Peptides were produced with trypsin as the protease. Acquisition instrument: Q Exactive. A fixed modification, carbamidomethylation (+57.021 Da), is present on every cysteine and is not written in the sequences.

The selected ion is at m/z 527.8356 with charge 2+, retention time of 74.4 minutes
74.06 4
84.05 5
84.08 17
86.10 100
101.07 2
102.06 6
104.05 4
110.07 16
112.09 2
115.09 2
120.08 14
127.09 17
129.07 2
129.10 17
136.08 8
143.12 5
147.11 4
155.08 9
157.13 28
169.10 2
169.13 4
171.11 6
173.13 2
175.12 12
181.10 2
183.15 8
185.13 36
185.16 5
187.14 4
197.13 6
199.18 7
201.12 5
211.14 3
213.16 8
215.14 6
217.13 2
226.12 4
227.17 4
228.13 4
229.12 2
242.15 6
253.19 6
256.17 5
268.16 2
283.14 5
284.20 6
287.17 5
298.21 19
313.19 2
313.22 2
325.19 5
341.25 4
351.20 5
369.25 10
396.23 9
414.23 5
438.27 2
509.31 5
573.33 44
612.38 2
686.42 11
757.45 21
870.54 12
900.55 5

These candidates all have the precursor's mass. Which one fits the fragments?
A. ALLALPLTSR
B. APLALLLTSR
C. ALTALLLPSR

ALLALPLTSR (A). Matches (b and y ions) = 9 for A, 2 for B and 3 for C.

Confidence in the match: almost certain, 99%
What each peak is:
74.06: T immonium
86.10: L/I immonium
112.09: R-NH3 immonium
157.13: a2
175.12: y1
183.15: int. LP-CO
185.13: b2
187.14: int. LT-CO
197.13: int. LT-H2O
199.18: int. LL-CO
211.14: int. LP
215.14: int. LT
227.17: int. LL
287.17: y5^2+
298.21: b3
341.25: a4
369.25: b4
573.33: y5
686.42: y6
757.45: y7
870.54: y8